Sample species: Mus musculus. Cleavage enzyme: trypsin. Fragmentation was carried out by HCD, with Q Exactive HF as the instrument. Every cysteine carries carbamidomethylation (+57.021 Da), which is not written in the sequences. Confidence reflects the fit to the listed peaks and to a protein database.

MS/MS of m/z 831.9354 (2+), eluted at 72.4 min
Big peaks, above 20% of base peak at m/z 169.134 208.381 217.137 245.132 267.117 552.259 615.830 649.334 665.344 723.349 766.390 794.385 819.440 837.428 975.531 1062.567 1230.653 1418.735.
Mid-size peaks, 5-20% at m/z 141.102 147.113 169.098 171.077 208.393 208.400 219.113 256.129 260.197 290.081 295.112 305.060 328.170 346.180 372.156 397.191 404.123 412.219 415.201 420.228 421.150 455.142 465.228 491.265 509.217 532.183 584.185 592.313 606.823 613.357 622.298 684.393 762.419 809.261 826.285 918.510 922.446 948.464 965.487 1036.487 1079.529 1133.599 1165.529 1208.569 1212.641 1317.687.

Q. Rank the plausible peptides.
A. LMTSPASGVGLGTACIK
How sure: 0.99

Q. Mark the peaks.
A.
141.10 → internal-PA-CO
147.11 → y1
169.10 → internal-PA
217.14 → a2
245.13 → b2
256.13 → internal-SPA
260.20 → y2
328.17 → b3-H2O
346.18 → b3
412.22 → internal-PASGV
415.20 → b4-H2O
420.23 → y3
491.27 → y4
592.31 → y5
606.82 → y13-H2O²⁺
615.83 → y13²⁺
649.33 → y6
762.42 → y7
766.39 → y16-H2O²⁺
819.44 → y8
918.51 → y9
975.53 → y10
1062.57 → y11
1133.60 → y12
1212.64 → y13-H2O
1230.65 → y13
1317.69 → y14
1418.74 → y15

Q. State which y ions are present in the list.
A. y1, y2, y3, y4, y5, y6, y7, y8, y9, y10, y11, y12, y13, y14 and y15.